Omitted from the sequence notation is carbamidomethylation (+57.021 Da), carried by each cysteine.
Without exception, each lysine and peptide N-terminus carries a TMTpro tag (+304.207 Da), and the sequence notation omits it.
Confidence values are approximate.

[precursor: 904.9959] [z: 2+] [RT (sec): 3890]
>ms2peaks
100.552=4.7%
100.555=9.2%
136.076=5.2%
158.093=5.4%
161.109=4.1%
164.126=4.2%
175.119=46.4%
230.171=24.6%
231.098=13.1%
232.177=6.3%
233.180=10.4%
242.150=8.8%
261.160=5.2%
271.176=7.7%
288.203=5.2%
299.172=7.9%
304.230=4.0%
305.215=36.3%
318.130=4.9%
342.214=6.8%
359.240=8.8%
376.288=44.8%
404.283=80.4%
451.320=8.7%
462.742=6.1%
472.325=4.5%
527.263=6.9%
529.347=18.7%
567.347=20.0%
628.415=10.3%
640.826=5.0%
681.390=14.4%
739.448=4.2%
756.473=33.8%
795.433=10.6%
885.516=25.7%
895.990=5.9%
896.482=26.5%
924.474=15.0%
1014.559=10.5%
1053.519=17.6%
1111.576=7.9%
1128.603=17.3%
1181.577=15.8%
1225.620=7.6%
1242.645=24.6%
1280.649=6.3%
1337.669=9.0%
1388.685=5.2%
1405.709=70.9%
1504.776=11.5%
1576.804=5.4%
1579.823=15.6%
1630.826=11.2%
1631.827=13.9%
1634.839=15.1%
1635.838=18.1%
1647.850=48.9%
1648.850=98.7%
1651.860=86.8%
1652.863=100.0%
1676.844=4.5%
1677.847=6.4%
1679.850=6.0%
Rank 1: VYNNEEQVGLAIR - 0.99
Elemental formula: C73[13C]7H130N20[15N]2O25
Monoisotopic mass: 1807.9753 Da
Error: +1.1 ppm
Matched intensity: 54%
Bonds covered: 12 of 12
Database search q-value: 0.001
Neutral mass: 1807.977 Da
Cleavage: one end was not made by the enzyme
Order not fixed by the main ion series: none
Ions assigned: 175.119 y1, 288.203 y2, 359.240 y3, 472.325 y4, 529.347 y5, 628.415 y6, 756.473 y7, 885.516 y8, 1014.559 y9, 1128.603 y10, 1242.645 y11, 1405.709 y12, 404.283 b1, 567.347 b2, 681.390 b3, 795.433 b4, 924.474 b5, 1053.519 b6, 1181.577 b7, 1280.649 b8, 1337.669 b9, 158.093 y1-NH3, 271.176 y2-NH3, 342.214 y3-NH3, 739.448 y7-NH3, 1111.576 y10-NH3, 1225.620 y11-NH3, 1388.685 y12-NH3, 1504.776 b11-NH3, 376.288 a1, 895.990 parent-H2O++, 896.482 parent-NH3++, 242.150 internal-GLA, 136.076 immonium Y, 305.215 cleaved tag

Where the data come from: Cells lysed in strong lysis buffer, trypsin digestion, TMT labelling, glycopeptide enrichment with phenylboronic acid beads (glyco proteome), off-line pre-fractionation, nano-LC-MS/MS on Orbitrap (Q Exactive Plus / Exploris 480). Experimental condition: organism: Homo sapiens; influenza A virus; strain: A549; material: cells; fraction: F13. The peptides come from proteins digested with trypsin. The experiment used HCD for fragmentation.